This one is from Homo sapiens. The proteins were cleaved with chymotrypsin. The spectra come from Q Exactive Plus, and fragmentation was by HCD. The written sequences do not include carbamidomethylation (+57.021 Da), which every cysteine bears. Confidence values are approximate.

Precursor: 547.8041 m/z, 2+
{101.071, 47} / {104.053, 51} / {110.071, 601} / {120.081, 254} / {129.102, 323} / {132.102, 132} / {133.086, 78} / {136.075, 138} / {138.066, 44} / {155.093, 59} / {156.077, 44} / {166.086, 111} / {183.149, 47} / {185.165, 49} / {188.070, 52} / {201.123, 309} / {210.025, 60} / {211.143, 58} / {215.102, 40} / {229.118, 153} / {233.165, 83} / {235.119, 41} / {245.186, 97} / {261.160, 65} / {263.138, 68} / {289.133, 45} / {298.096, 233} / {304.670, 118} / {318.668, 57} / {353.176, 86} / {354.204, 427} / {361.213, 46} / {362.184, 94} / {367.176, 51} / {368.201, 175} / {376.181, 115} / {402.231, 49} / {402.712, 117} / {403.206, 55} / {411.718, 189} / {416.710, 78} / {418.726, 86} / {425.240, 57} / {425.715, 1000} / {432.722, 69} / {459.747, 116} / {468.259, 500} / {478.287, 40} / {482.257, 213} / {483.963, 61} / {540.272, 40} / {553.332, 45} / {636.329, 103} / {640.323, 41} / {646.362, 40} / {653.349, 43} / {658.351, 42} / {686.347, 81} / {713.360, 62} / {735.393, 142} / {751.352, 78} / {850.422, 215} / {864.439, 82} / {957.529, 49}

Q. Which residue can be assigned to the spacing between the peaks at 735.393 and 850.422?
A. Measured gap 115.029 versus residue mass 115.027: a match to aspartate (D).

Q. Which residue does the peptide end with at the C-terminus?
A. Leucine or isoleucine (L/I).

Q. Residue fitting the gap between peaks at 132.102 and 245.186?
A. A difference of 113.084 is observed; it matches leucine or isoleucine (L/I), residue mass 113.084.

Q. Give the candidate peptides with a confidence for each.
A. HCKPLVDIL
Estimated confidence: 99%

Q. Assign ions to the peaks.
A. 110.071 [immonium H], 132.102 [y1], 245.186 [y2], 298.096 [b2], 318.668 [b5++], 368.201 [b6++], 416.710 [b7-H2O++], 425.240 [int. PLVD], 425.715 [b7++], 482.257 [b8++], 636.329 [b5], 735.393 [b6], 850.422 [b7], 957.529 [y8]

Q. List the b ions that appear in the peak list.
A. b2, b5, b6, b7 and b8.

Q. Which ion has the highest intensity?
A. The peak at m/z 425.715 is assigned to b7++, which represents the first 7 residues (HCKPLVD), charge 2+.

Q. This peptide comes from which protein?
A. Claudin-11 (CLDN11, O75508), residues 64 to 72.